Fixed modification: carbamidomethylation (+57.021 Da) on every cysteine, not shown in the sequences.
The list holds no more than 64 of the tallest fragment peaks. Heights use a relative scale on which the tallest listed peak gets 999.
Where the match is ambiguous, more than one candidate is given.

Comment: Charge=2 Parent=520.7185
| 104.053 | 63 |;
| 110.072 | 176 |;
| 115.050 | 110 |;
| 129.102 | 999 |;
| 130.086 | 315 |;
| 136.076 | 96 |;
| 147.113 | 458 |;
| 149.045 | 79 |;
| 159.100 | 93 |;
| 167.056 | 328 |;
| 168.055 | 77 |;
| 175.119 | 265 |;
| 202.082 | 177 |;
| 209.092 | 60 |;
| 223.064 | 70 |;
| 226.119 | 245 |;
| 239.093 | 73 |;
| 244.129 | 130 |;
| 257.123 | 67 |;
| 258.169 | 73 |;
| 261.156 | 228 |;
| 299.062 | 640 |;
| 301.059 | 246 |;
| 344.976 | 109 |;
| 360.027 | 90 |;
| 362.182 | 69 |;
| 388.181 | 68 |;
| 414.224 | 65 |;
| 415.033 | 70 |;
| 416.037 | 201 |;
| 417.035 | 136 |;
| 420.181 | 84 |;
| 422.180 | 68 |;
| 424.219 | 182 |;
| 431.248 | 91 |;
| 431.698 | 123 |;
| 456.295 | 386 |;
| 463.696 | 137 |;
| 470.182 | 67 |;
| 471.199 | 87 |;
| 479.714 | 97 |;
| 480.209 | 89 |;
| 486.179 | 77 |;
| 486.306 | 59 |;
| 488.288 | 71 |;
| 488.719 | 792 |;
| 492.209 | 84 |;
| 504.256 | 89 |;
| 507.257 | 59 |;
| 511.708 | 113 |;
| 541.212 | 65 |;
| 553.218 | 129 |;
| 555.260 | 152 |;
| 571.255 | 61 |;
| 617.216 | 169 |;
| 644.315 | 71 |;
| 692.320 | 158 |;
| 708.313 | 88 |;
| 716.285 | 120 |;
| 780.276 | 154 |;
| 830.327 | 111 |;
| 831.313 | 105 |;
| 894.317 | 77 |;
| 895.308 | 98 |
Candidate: GGSM(+15.99)HMYNK
Chance of being right: 0.85
Could also be: GGSMHM(+15.99)YNK (0.10)
PTMs: oxidation on M4 | Formula: C42H65N13O14S2 | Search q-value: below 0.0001 | Organism: Marchantia polymorpha | Precursor neutral mass: 1039.422 Da | Residues the ladder does not order: none
Assignments (top candidate): [(104.053, "imm(M)"), (110.072, "imm(H)"), (115.050, "b2"), (129.102, "y1-H2O"), (130.086, "y1-NH3"), (136.076, "imm(Y)"), (147.113, "y1"), (202.082, "b3"), (244.129, "y2-NH3"), (261.156, "y2"), (388.181, "y6-CH4SO(2+)"), (420.181, "y6(2+)"), (422.180, "b5-CH4SO"), (424.219, "y3"), (431.698, "y7-CH4SO(2+)"), (463.696, "y7(2+)"), (486.179, "b5"), (488.719, "parent-CH4SO(2+)"), (492.209, "y8(2+)"), (511.708, "parent-H2O(2+)"), (553.218, "b6-CH4SO"), (555.260, "y4"), (617.216, "b6"), (692.320, "y5"), (716.285, "b7-CH4SO"), (780.276, "b7"), (830.327, "b8-CH4SO"), (894.317, "b8")]

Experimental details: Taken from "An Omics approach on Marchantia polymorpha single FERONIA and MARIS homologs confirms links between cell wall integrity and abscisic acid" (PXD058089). Sample organism: Marchantia polymorpha. Experimental condition: run type: fraction series; material: thallus with rhizoids; pooled conditions: Tak-1, Tak-2, Mpfer-1, Mpmri-1; extract: strong cation exchange fractionation; fraction: SCX fraction 8. Digestion: trypsin. Mass spectrometer: Q Exactive Plus. Fragmentation method: HCD.